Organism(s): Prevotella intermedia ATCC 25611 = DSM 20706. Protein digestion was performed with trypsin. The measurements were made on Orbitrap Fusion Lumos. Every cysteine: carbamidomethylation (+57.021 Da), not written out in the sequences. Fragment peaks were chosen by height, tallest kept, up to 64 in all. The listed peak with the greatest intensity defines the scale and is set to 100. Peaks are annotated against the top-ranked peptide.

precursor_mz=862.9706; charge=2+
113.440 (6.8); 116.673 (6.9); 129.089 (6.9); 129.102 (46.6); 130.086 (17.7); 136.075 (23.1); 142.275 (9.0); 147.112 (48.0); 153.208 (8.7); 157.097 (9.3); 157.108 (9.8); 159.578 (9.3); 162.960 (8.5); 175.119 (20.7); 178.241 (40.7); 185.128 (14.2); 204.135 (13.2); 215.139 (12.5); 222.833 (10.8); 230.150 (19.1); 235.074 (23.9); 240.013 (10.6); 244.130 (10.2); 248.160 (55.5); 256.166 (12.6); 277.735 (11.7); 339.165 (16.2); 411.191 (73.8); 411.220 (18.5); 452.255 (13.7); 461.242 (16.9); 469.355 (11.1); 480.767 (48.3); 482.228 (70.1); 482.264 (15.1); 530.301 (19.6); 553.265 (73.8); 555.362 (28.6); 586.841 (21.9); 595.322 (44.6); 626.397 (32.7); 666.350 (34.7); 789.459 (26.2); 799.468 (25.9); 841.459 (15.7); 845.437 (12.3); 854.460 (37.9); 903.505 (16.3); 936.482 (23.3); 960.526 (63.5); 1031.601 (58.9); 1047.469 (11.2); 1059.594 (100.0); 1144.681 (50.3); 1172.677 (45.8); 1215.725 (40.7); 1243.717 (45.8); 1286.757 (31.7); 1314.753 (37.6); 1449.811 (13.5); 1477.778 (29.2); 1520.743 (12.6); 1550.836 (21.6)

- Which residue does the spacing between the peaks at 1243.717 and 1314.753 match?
  Gap: 71.036 | Match: alanine (A) | Residue mass: 71.037

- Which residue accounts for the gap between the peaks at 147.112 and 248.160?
  Delta = 101.048; match: threonine (T) (residue mass 101.048).

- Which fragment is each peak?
  129.102: y1-H2O+; 130.086: y1-NH3+; 136.075: Imm-Y; 147.112: y1+; 157.097: int. GV; 185.128: int. AI; 215.139: int. IT; 230.150: y2-H2O+; 235.074: int. AM(+31.99); 248.160: y2+; 256.166: int. AIA; 411.191: y3+; 452.255: b8++; 480.767: b9++; 482.228: y4+; 530.301: b10++; 553.265: y5+; 555.362: b5+; 586.841: b11++; 626.397: b6+; 666.350: y6+; 789.459: b7+; 854.460: prec-NH3++; 903.505: b8+; 936.482: y9+; 960.526: b9+; 1031.601: a10+; 1059.594: b10+; 1144.681: a11+; 1172.677: b11+; 1215.725: a12+; 1243.717: b12+; 1286.757: a13+; 1314.753: b13+; 1477.778: b14+; 1550.836: y15-H2O+

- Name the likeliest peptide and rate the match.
  RITAIAYNGVLAAM(+31.99)TK (0.90)

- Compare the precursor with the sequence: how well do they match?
  From the calculated m/z, 862.9718, an error of -1.4 ppm follows.

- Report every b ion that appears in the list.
  b5, b6, b7, b8, b9, b10, b11, b12, b13 and b14.

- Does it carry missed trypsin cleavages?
  Missed sites: 1, after R1.